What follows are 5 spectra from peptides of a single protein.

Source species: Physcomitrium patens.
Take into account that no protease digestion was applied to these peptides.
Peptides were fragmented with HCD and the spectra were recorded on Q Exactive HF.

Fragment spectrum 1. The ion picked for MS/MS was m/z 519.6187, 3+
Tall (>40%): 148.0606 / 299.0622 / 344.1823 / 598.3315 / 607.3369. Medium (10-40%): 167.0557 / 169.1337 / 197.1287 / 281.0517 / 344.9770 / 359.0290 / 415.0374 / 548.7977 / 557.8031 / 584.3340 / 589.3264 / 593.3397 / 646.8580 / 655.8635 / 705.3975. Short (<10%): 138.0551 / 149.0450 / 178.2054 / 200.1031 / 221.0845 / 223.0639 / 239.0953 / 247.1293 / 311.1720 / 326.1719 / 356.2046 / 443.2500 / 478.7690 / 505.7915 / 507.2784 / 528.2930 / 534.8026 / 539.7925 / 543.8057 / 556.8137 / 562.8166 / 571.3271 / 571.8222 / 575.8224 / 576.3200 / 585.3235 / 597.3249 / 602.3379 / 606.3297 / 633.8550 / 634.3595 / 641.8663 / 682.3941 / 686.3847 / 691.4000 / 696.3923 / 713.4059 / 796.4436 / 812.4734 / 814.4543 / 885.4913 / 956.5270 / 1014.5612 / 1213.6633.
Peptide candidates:
#1 AQRTAGKTAAGTVPVE - 99%
Assignments: b(13)-H2O 2+ 598.3315, b(13) 2+ 607.3369, y(1) 148.0606, y(3) 344.1823, b(12)-H2O 2+ 548.7977, internal VP 197.1287, b(12) 2+ 557.8031, internal VP-CO 169.1337, b(14)-H2O 2+ 646.8580, b(14) 2+ 655.8635, b(15) 2+ 705.3975, b(5) 528.2930, b(7) 713.4059, y(2) 247.1293, b(9) 885.4913, b(8) 814.4543, b(3) 356.2046, b(10) 956.5270, b(8)-H2O 796.4436, b(10) 2+ 478.7690, y(4) 443.2500, y(3)-H2O 326.1719, b(11) 2+ 507.2784, b(2) 200.1031, b(13) 1213.6633

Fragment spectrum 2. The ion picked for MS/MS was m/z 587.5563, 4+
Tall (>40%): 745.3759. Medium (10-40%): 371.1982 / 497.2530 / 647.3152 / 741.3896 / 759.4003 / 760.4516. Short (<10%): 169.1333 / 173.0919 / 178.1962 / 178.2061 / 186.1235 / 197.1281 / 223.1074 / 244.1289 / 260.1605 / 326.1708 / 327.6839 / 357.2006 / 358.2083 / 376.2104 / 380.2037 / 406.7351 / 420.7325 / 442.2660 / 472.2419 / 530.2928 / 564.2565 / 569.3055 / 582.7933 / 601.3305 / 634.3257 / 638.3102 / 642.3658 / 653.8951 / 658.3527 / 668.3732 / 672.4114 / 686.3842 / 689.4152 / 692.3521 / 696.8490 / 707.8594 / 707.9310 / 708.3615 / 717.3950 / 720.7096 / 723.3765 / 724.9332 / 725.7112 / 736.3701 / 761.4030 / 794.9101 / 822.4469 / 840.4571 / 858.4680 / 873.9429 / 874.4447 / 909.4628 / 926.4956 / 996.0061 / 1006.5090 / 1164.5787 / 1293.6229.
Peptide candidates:
#1 TAGKTAAGTVPVEGTGEKKHGFFG - 99%
Assignments: y(14) 2+ 745.3759, y(14) 3+ 497.2530, b(9)-H2O 741.3896, b(9) 759.4003, y(12) 2+ 647.3152, b(9)-H2O 2+ 371.1982, y(13) 2+ 696.8490, internal VP-CO 169.1333, b(10) 858.4680, b(10)-H2O 840.4571, b(2) 173.0919, b(9) 2+ 380.2037, y(14)-H2O 2+ 736.3701, b(10)-H2O 2+ 420.7325, internal VP 197.1281, b(8) 658.3527, y(11) 1164.5787, y(12) 1293.6229, y(11) 2+ 582.7933, internal PVE 326.1708, y(12)-H2O 2+ 638.3102, internal TAA 244.1289, y(15) 2+ 794.9101, y(2) 223.1074, y(5) 564.2565, b(7) 601.3305, b(4) 358.2083, y(22) 3+ 725.7112, y(9) 1006.5090, b(6) 530.2928, y(6) 692.3521, y(18) 2+ 909.4628, y(17) 2+ isotope 874.4447, internal GK 186.1235, y(17) 2+ 873.9429

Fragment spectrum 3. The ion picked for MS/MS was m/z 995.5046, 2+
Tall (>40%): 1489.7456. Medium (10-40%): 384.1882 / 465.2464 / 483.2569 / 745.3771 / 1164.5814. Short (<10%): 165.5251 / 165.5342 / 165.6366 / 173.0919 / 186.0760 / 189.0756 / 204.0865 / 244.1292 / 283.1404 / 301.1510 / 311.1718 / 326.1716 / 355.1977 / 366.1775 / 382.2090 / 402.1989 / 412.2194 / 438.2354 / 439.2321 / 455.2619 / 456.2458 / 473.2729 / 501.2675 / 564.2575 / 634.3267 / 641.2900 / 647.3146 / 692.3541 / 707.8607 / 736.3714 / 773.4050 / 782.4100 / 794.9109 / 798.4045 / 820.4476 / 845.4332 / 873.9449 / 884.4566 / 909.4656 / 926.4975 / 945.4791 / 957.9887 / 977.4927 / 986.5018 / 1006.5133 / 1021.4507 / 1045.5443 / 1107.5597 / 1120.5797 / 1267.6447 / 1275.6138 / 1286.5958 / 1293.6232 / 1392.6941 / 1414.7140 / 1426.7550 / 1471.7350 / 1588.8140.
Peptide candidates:
#1 TAAGTVPVEGTGEKKHGFFG - 99%
Assignments: y(14) 1489.7456, y(14) 2+ 745.3771, b(6)-H2O 483.2569, b(5)-H2O 384.1882, y(11) 1164.5814, precursor-H2O 2+ 986.5018, b(6) 501.2675, y(12) 1293.6232, y(15) 2+ 794.9109, b(5) 402.1989, y(18) 2+ 909.4656, y(15) 1588.8140, y(17) 2+ 873.9449, y(5) 564.2575, y(14)-H2O 1471.7350, a(6) 473.2729, b(15) 1426.7550, b(18) 2+ 884.4566, y(7) 820.4476, y(9) 1006.5133, b(19) 2+ 957.9887, y(6) 692.3541, b(4) 301.1510, b(4)-H2O 283.1404, y(13) 1392.6941, b(16)-H2O 2+ 773.4050, b(2) 173.0919, y(10) 1107.5597, internal GTVP 355.1977, y(14)-H2O 2+ 736.3714, b(3) 244.1292, y(12) 2+ 647.3146, y(12)-H2O 1275.6138, internal PVE 326.1716, y(16) 2+ 845.4332, b(16) 2+ 782.4100

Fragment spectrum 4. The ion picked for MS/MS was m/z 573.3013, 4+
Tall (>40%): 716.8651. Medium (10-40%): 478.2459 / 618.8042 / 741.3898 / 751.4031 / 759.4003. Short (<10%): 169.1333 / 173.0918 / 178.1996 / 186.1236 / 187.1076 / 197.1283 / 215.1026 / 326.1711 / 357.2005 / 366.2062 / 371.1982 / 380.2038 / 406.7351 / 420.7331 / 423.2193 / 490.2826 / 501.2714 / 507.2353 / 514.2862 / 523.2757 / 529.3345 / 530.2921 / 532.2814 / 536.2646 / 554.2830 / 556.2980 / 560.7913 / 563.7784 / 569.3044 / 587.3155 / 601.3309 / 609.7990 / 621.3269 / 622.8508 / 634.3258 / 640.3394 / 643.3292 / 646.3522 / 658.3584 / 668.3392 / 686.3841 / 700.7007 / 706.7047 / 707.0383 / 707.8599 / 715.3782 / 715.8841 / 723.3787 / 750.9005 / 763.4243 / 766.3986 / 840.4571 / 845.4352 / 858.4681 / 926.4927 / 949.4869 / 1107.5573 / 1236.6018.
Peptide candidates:
#1 TAGKTAAGTVPVEGTGEKKHGFF - 99%
Assignments: y(13) 2+ 716.8651, y(13) 3+ 478.2459, b(9)-H2O 741.3898, b(9) 759.4003, y(11) 2+ 618.8042, b(9)-H2O 2+ 371.1982, y(12) 2+ 668.3392, internal VP-CO 169.1333, y(13)-H2O 2+ 707.8599, b(10) 858.4681, b(2) 173.0918, internal VP 197.1283, b(10)-H2O 840.4571, b(8) 658.3584, y(11) 1236.6018, b(9) 2+ 380.2038, y(14) 2+ 766.3986, y(10) 1107.5573, y(4) 507.2353, y(21) 3+ isotope 707.0383, y(11)-H2O 2+ 609.7990, internal PVE 326.1711, b(7) 601.3309, y(10) 2+ 554.2830, y(6) 763.4243, y(8) 949.4869, b(10)-H2O 2+ 420.7331, y(21) 3+ 706.7047, y(16) 2+ 845.4352, b(6) 530.2921, internal GK 186.1236, b(8)-H2O 640.3394

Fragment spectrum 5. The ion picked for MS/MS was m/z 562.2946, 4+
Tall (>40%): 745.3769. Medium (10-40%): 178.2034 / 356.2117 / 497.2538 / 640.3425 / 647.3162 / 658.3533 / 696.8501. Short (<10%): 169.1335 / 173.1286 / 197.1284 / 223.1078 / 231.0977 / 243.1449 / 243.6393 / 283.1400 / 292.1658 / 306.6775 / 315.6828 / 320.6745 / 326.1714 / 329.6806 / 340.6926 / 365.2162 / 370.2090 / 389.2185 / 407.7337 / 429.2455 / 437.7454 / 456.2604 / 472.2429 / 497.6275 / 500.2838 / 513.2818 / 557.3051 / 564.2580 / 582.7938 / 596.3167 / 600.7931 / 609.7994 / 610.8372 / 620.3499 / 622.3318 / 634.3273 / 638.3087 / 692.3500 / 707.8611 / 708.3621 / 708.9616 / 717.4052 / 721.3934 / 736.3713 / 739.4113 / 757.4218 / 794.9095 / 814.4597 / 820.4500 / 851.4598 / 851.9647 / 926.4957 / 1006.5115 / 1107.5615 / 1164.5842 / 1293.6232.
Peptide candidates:
#1 AGKTAAGTVPVEGTGEKKHGFFG - 99%
Assignments: y(14) 2+ 745.3769, y(14) 3+ 497.2538, b(8)-H2O 640.3425, b(8) 658.3533, y(12) 2+ 647.3162, y(13) 2+ 696.8501, b(8)-H2O 2+ 320.6745, internal VP-CO 169.1335, b(9) 757.4218, b(9)-H2O 739.4113, internal VP 197.1284, y(14)-H2O 2+ 736.3713, y(12)-H2O 2+ 638.3087, b(7) 557.3051, y(11) 2+ 582.7938, b(6) 500.2838, b(9)-H2O 2+ 370.2090, y(12) 1293.6232, internal PVE 326.1714, y(11) 1164.5842, y(2) 223.1078, y(5) 564.2580, b(8) 2+ 329.6806, y(7) 820.4500, b(5) 429.2455, y(15) 2+ 794.9095, y(6) 692.3500, y(9) 1006.5115, y(10) 1107.5615

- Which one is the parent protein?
  Dehydrin (LOC112290692, A0A7I4AP25).

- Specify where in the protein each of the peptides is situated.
  AQRTAGKTAAGTVPVE (123-138), TAGKTAAGTVPVEGTGEKKHGFF (126-148), TAGKTAAGTVPVEGTGEKKHGFFG (126-149), AGKTAAGTVPVEGTGEKKHGFFG (127-149), TAAGTVPVEGTGEKKHGFFG (130-149).

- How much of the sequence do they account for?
  Coverage by residue: 27 of 149 (18%).